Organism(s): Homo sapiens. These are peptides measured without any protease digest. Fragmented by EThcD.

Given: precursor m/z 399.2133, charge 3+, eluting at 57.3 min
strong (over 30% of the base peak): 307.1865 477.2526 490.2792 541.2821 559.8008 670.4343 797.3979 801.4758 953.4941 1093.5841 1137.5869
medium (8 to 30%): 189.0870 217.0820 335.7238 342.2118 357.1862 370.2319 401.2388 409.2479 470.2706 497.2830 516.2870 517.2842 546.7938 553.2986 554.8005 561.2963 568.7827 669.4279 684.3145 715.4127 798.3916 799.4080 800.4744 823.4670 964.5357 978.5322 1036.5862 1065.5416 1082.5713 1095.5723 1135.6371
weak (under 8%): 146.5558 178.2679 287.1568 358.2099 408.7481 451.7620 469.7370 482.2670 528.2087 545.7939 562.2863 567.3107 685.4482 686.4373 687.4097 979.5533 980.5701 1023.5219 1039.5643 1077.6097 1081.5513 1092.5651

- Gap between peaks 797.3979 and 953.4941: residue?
  The distance between the peaks is 156.0962, which fits the residue mass of arginine (R), 156.1011.

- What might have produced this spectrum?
    SEYMRLRQL, 99%

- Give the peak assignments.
  189.09 → a(2)
217.08 → b(2)
408.75 → y(6)++
477.25 → c(7)++
482.27 → z(7)++
490.28 → y(7)++
528.21 → c(4)
541.28 → c(8)++
545.79 → y(8)-H2O++
546.79 → z(8)++
554.80 → y(8)++
669.43 → z(5)
670.43 → z(5)+H
684.31 → c(5)
685.45 → y(5)
797.40 → c(6)
800.47 → z(6)
801.48 → z(6)+H
953.49 → c(7)
964.54 → z(7)+H
979.55 → y(7)
1081.55 → c(8)
1092.57 → z(8)
1093.58 → z(8)+H

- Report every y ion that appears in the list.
  y5, y6, y7 and y8.

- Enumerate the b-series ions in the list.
  b2.

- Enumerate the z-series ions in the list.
  z5, z6, z7 and z8.

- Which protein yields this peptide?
  Histone-lysine N-methyltransferase EZH1 (EZH1, Q92800), residues 21 to 29; the same sequence is also encoded elsewhere (other genes: 1).